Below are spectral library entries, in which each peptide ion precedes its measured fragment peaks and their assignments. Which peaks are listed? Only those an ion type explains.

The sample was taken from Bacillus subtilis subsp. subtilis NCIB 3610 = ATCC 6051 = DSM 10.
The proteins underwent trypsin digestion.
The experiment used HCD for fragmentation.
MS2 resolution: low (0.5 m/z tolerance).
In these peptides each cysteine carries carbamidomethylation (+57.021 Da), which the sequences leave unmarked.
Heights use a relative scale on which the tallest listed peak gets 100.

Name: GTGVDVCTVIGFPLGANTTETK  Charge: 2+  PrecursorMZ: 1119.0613
248.1 (int. 14) y2
359.2 (int. 13) y3-H2O
412.2 (int. 30) b5-H2O
413.3 (int. 12) b5-H2O M+1
430.1 (int. 27) b5
478.2 (int. 18) y4
501.1 (int. 17) a6
511.1 (int. 27) b6-H2O
512.2 (int. 11) b6-H2O M+1
529.2 (int. 22) b6
579.2 (int. 11) y5
671.2 (int. 10) b7-H2O
693.2 (int. 25) y6
764.3 (int. 10) y7
772.2 (int. 12) b8-H2O
821.3 (int. 23) y8
889.4 (int. 16) b9
1014.4 (int. 16) y10-NH3
1031.5 (int. 100) y10
1178.5 (int. 22) y11
Probability: 0.99

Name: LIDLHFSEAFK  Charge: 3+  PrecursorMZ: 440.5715
227.2 (int. 11) b2
276.1 (int. 3) y2-H2O
294.2 (int. 18) y2
342.1 (int. 3) b3
348.1 (int. 9) y3-NH3
365.2 (int. 15) y3
433.3 (int. 100) y7++
489.9 (int. 42) y8++
538.5 (int. 10) y9-H2O++
547.4 (int. 89) y9++
581.2 (int. 22) y5
582.2 (int. 6) y5 M+1
604.0 (int. 67) y10++
728.3 (int. 59) y6
729.3 (int. 22) y6 M+1
865.3 (int. 18) y7
866.3 (int. 10) y7 M+1
978.3 (int. 4) y8
1093.4 (int. 4) y9
Probability: 0.99